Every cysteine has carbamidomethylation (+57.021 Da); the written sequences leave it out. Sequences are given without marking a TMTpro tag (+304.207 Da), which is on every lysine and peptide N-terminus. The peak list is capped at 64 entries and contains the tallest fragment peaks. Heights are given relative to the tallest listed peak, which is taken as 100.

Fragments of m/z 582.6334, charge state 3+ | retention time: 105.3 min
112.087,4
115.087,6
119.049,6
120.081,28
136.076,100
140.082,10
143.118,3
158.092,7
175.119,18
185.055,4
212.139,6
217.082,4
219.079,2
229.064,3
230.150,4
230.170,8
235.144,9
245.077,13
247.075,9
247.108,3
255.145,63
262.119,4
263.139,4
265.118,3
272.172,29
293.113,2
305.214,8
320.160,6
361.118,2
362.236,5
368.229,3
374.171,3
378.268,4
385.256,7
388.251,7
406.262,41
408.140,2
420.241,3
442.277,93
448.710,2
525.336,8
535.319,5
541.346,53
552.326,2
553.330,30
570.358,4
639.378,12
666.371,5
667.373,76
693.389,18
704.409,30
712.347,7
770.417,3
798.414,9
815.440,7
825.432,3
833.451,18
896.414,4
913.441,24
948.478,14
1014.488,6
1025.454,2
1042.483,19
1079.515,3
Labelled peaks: 175.119 y1; 272.172 y2; 385.256 y3; 442.277 y4; 541.346 y5; 704.409 y6; 833.451 y7; 948.478 y8; 1079.515 y9; 406.262 b1; 553.330 b2; 667.373 b3; 798.414 b4; 913.441 b5; 1042.483 b6; 158.092 y1-NH3; 255.145 y2-NH3; 368.229 y3-NH3; 815.440 y7-H2O; 535.319 b2-H2O; 896.414 b5-NH3; 1025.454 b6-NH3; 378.268 a1; 525.336 a2; 639.378 a3; 770.417 a4; 1014.488 a6; 217.082 internal DE-CO; 219.079 internal MD-CO; 235.144 internal YV-CO; 245.077 internal DE; 247.075 internal MD; 262.119 internal FN; 263.139 internal YV; 265.118 internal EY-CO; 293.113 internal EY; 320.160 internal YVG; 361.118 internal NMD; 408.140 internal DEY; 112.087 imm. R-NH3; 120.081 imm. F; 136.076 imm. Y; 305.214 intact tag
Call: TFNMDEYVGLPR
Confidence: 99%
Mods: only the fixed ones
Intensity explained: 88%
Backbone bonds with an ion: 11 of 11
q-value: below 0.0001

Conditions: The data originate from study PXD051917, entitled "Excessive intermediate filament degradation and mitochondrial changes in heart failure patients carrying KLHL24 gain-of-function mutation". In terms of species, the sample is from Homo sapiens. The proteins underwent trypsin digestion. The instrument in this experiment was Orbitrap Exploris 480; ions were fragmented by HCD.